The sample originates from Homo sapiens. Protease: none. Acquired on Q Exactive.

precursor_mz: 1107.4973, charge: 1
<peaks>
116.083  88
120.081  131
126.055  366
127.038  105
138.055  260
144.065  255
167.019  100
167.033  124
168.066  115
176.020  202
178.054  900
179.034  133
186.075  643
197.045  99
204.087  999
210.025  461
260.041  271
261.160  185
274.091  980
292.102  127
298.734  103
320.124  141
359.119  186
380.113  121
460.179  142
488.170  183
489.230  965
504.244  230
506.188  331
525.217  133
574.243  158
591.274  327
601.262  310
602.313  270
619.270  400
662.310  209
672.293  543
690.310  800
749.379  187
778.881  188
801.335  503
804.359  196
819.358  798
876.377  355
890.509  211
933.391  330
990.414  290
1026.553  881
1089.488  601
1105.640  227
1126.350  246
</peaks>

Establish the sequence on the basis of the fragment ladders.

The uncharged mass of the precursor at m/z 1107.4973 (1+) is 1106.490 Da.

For the y series, read from the C-terminus and start from water plus a proton (19.018):
y? 489.230: +470.212 = a stretch that the mass alone does not identify
y? 602.313: +113.083 = L/I
y? 749.379: +147.066 = F
Final y -> MH+: 358.12 = a stretch that the mass alone does not identify

Reading from the N-terminal end, the b series starts at a proton (1.007):
b? 359.119: +358.112 = a stretch that the mass alone does not identify
b? 506.188: +147.069 = F
b? 619.270: +113.082 = L/I
b? 690.310: +71.040 = A
b? 819.358: +129.048 = E
b? 876.377: +57.019 = G
b? 933.391: +57.014 = G
b? 990.414: +57.023 = G
From the final b ion to the full peptide (MH+, water subtracted): 99.07 = V

Partial sequence: <358.112>FLAEGGGV. Leu and Ile weigh the same, so both are written L.

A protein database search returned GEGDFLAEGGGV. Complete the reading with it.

Gap 358.112 -> GEGD (358.112)
The whole peptide comes to 1106.488 Da, against 1106.490 measured.

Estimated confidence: 0.99
Labelled peaks: 489.230 -> y6; 602.313 -> y7 +L; 749.379 -> y8 +F; 359.119 -> b4; 506.188 -> b5 +F; 619.270 -> b6 +L; 690.310 -> b7 +A; 819.358 -> b8 +E; 876.377 -> b9 +G; 933.391 -> b10 +G; 990.414 -> b11 +G; 601.262 -> b6-18; 672.293 -> b7-18; 801.335 -> b8-18; 591.274 -> a6; 662.310 -> a7; 1089.488 -> precursor-18; 261.160 -> internal FL; 320.124 -> internal GDF; 120.081 -> F immonium